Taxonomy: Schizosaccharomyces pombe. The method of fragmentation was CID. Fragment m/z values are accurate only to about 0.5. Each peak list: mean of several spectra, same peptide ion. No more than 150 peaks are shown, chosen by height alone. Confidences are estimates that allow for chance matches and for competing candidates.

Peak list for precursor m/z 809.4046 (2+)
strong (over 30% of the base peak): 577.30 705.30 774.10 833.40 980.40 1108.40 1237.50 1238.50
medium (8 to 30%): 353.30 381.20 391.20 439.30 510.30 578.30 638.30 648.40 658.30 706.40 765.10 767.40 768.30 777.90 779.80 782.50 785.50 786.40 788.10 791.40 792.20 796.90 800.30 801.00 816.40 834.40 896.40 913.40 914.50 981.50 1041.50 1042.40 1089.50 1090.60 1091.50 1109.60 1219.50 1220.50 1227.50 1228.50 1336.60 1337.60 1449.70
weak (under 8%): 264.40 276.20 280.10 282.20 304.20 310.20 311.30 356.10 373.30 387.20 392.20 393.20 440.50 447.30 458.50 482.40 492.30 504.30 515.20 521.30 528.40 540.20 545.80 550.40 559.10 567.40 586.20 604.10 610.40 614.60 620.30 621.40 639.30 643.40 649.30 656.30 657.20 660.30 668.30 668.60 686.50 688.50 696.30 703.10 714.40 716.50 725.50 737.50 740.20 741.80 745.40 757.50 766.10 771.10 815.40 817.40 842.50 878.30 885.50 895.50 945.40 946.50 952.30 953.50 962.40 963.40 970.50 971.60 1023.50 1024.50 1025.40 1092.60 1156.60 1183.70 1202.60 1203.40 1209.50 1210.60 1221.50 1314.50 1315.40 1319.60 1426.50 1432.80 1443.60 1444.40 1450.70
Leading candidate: APLVEQFQGAWSER (near certain, 99%)
PTMs: none
Chemical formula: C73H108N20O22
Monoisotopic mass: 1616.7947 Da
Source protein: Calnexin homolog (cal1, P36581)
Stretches of unproven order: none
Assigned peaks: 282.20 is b3 | 304.20 is y2 | 353.30 is a4 | 381.20 is b4 | 391.20 is y3 | 392.20 is y3 isotope | 492.30 is b5-H2O | 510.30 is b5 | 577.30 is y4 | 578.30 is y4 isotope | 620.30 is b6-H2O | 638.30 is b6 | 639.30 is b6 isotope | 648.40 is y5 | 649.30 is y5 isotope | 705.30 is y6 | 706.40 is y6 isotope | 767.40 is b7-H2O | 768.30 is b7-NH3 | 774.10 is y13^2 | 785.50 is b7 | 786.40 is b7 isotope | 800.30 is prec-H2O^2 | 815.40 is y7-H2O | 833.40 is y7 | 834.40 is y7 isotope | 885.50 is a8 | 895.50 is b8-H2O | 896.40 is b8-NH3 | 913.40 is b8 | 914.50 is b8 isotope | 953.50 is b9-NH3 | 962.40 is y8-H2O | 970.50 is b9 | 971.60 is b9 isotope | 980.40 is y8 | 981.50 is y8 isotope | 1023.50 is b10-H2O | 1024.50 is b10-NH3 | 1041.50 is b10 | 1042.40 is b10 isotope | 1091.50 is y9-NH3 | 1092.60 is y9-NH3 isotope | 1108.40 is y9 | 1109.60 is y9 isotope | 1209.50 is b11-H2O | 1219.50 is y10-H2O | 1227.50 is b11 | 1228.50 is b11 isotope | 1237.50 is y10 | 1238.50 is y10 isotope | 1319.60 is y11-NH3 | 1336.60 is y11 | 1337.60 is y11 isotope | 1443.60 is b13 | 1444.40 is b13 isotope | 1449.70 is y12 | 1450.70 is y12 isotope